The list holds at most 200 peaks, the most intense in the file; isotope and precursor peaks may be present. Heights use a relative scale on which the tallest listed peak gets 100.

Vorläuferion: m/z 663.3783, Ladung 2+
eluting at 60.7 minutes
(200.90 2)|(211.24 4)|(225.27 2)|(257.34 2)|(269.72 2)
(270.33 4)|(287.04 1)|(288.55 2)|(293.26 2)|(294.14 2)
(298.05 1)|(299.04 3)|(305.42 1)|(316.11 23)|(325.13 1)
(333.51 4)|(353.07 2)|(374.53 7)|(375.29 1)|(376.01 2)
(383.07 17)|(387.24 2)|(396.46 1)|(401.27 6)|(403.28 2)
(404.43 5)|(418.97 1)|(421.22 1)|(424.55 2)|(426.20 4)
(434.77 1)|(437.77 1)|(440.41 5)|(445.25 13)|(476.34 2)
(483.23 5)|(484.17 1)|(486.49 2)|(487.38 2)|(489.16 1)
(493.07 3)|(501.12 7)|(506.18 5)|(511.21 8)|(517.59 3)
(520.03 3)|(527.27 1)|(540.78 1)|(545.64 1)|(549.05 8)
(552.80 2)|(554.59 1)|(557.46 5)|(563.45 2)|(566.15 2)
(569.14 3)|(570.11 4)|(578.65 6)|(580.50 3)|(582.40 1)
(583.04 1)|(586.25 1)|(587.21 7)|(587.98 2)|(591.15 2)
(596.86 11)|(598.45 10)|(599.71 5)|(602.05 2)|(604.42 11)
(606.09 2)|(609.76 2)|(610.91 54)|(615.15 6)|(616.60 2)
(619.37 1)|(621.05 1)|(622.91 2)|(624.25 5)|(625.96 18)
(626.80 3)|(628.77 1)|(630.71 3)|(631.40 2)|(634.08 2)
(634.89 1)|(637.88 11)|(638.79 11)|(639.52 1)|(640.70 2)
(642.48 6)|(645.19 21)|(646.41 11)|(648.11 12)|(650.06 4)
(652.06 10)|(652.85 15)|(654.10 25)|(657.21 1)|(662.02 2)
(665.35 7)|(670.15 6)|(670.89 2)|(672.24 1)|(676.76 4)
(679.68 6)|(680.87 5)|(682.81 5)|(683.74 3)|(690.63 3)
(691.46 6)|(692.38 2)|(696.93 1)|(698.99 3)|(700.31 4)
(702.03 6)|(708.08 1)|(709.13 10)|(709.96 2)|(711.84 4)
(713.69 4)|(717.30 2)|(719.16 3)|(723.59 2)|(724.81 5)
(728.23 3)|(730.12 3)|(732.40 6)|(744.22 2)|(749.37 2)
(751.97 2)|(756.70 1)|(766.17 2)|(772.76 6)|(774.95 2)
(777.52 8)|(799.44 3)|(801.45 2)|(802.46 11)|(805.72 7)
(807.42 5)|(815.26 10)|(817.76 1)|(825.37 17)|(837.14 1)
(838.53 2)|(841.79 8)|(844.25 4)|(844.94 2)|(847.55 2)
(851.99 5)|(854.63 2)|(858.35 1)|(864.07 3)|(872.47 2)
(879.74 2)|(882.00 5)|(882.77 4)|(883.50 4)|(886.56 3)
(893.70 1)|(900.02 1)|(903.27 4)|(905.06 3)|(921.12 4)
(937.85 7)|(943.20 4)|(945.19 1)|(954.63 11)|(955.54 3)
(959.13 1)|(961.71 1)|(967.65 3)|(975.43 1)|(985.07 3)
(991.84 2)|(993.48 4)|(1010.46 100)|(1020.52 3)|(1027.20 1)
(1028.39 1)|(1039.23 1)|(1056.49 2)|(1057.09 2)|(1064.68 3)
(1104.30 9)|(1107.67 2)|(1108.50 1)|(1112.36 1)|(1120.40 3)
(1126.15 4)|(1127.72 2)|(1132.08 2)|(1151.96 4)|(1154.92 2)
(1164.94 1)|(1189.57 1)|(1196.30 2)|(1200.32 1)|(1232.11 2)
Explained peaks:
* 1010.46 = b12+
* 316.11 = y3+
* 383.07 = b4+
* 825.37 = b10+
* 598.45 = b7+
* 815.26 = y9+
* 511.21 = b6+
* 501.12 = y5+
* 807.42 = b10-H2O+
* 993.48 = b12-NH3+
* 728.23 = y8+
* 1107.67 = b13+
* 1108.50 = b13+ iso1
Suggested sequence: VAVLGASGGIGQPLS
How sure: 99%
Elemental formula: C58H100N16O19 | Theoretical neutral mass: 1324.7351 Da | Matched intensity: 22% | Protein match: Malate dehydrogenase, mitochondrial (MDH2, P40926) | Neutral mass: 1324.742 Da | Residues whose order the peaks leave open: V1-L4, G5-A6, G8-I10, G11-Q12, L14-S15

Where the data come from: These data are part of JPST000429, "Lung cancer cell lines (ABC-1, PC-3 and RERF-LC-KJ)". Species sampled: Homo sapiens. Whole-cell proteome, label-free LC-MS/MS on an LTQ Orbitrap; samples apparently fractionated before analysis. Experimental condition: strain: RERF-LC-KJ; material: cells; health: lung adenocarcinoma. Digest: trypsin. The spectra come from LTQ Orbitrap, and fragmentation was by CID. Fragment masses are of low resolution, good to about 0.5 m/z.